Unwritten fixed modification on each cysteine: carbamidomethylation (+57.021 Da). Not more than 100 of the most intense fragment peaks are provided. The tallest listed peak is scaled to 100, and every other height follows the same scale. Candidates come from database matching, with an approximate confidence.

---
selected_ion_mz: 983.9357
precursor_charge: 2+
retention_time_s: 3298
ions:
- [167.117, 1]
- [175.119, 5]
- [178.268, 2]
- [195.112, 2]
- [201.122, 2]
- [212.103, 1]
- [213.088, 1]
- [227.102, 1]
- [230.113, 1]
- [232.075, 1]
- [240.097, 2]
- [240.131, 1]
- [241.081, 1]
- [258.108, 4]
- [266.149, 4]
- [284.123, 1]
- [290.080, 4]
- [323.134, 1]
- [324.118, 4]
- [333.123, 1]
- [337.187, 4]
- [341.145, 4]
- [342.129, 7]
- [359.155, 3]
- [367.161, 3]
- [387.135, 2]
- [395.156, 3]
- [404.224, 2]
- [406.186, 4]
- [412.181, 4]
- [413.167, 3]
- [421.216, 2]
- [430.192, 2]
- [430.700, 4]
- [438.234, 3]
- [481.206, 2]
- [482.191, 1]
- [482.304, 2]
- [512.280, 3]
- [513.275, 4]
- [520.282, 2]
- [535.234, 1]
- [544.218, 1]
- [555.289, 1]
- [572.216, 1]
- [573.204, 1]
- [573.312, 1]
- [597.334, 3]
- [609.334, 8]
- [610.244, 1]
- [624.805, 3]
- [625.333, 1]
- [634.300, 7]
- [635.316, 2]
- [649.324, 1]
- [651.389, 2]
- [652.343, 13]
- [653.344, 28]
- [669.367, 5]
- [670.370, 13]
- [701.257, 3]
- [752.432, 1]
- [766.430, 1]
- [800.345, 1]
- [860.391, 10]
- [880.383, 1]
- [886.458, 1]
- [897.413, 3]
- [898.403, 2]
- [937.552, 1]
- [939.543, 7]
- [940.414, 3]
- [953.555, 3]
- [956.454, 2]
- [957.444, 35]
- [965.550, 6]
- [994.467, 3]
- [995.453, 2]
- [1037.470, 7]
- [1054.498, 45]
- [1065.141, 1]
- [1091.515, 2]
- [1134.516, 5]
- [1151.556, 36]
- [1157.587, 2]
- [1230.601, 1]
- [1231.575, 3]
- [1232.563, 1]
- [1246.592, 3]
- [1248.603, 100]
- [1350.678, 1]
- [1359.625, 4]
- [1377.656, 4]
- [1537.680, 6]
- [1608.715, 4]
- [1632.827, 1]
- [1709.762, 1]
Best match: QETACEPPPPPEVECAR [confident]
PTMs: only the fixed ones | Error: +0.4 ppm | Residues whose order the peaks leave open: Q1-E2, P11-E12, C15-A16
Interpreted peaks:
- 167.117: int(PP-CO)
- 175.119: y1
- 195.112: int(PP)
- 227.102: int(EP)
- 230.113: a2
- 232.075: int(AC)
- 240.097: b2-H2O
- 241.081: b2-NH3
- 258.108: b2
- 290.080: int(CE)
- 333.123: int(TAC)
- 341.145: b3-H2O
- 342.129: b3-NH3
- 359.155: b3
- 387.135: int(CEP)
- 406.186: y3
- 412.181: b4-H2O
- 413.167: b4-NH3
- 430.192: b4
- 535.234: y4
- 572.216: b5-H2O
- 573.204: b5-NH3
- 624.805: y11++
- 634.300: y5
- 701.257: b6-H2O
- 860.391: y7
- 940.414: y8-NH3
- 957.444: y8
- 1037.470: y9-NH3
- 1054.498: y9
- 1134.516: y10-NH3
- 1151.556: y10
- 1230.601: y11-H2O
- 1231.575: y11-NH3
- 1248.603: y11
- 1359.625: y12-H2O
- 1377.656: y12
- 1537.680: y13
- 1608.715: y14
- 1709.762: y15

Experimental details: Experimental condition: organism: Cuerna striata; material: spermatostyles (pooled from several males); extract: SDS-PAGE gel slice, in-gel tryptic digest; fraction: gel slice 2. Cleavage enzyme: trypsin. Measurements were performed with Orbitrap Fusion Lumos as the instrument.